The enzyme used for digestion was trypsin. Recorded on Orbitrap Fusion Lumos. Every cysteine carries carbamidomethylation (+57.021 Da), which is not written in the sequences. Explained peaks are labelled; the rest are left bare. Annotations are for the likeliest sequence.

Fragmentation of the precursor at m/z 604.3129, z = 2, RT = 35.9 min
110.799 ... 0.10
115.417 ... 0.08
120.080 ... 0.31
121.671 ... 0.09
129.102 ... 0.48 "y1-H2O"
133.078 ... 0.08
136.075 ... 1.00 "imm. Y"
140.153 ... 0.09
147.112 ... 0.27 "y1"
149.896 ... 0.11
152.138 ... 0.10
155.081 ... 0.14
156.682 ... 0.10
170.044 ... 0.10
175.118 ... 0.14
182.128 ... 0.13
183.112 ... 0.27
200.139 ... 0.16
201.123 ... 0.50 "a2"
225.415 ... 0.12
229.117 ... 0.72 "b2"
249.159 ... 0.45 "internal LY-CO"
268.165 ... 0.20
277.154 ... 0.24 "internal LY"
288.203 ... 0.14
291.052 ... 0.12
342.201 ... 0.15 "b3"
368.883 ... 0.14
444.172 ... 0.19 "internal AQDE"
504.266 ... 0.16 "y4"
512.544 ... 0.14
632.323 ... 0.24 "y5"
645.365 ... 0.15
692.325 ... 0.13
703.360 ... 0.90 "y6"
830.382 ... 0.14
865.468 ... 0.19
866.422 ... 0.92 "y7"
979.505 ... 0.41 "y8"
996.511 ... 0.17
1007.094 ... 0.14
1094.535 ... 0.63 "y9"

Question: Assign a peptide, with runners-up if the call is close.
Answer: LDLYAQDEIK
Probability: 0.99